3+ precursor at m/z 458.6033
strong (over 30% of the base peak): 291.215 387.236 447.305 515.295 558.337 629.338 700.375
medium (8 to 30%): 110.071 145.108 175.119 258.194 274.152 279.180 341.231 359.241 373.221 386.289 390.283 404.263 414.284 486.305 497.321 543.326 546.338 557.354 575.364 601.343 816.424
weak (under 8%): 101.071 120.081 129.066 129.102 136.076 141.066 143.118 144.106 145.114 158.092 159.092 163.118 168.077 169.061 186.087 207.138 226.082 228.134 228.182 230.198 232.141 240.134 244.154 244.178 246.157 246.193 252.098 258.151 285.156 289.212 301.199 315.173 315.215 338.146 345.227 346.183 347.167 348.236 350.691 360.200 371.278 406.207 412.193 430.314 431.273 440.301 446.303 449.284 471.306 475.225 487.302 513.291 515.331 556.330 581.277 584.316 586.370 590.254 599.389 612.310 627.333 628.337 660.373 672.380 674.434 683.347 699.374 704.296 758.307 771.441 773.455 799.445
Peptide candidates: {"[iTRAQ4plex]-EIQNAVQGVK[iTRAQ4plex]": "very strong, 99%"}
PTMs: an iTRAQ 4-plex tag on the N-terminus and an iTRAQ 4-plex tag on K10; Molecular formula: C54[13C]6H104N16[15N]2O18; Theoretical neutral mass: 1372.7918 Da; Share of listed intensity explained: 62%; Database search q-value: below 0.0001; From protein: Clusterin (Clu, Q06890); Position in protein: 44-53
Assigned peaks: 629.34 b4, 291.22 y1, 515.30 b3, 558.34 y4-NH3, 700.38 b5, 447.31 y3, 387.24 b2, 274.15 b1, 145.11 whole tag, 557.35 y4-H2O, 575.36 y4, 390.28 y2, 359.24 a2, 601.34 a4, 487.30 a3, 246.16 a1, 672.38 a5, 101.07 imm. Q, 158.09 NA-CO internal, 674.43 y5, 186.09 NA internal, 612.31 b4-NH3, 285.16 NAV internal, 683.35 b5-NH3, 799.45 b6, 228.13 VQ internal

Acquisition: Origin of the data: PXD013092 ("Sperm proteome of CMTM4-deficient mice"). Sampled organism(s): Mus musculus. The sample: material: sperm; itraq mix: Cmtm4 knockout and wild type. enzyme=trypsin. The instrument was Q Exactive.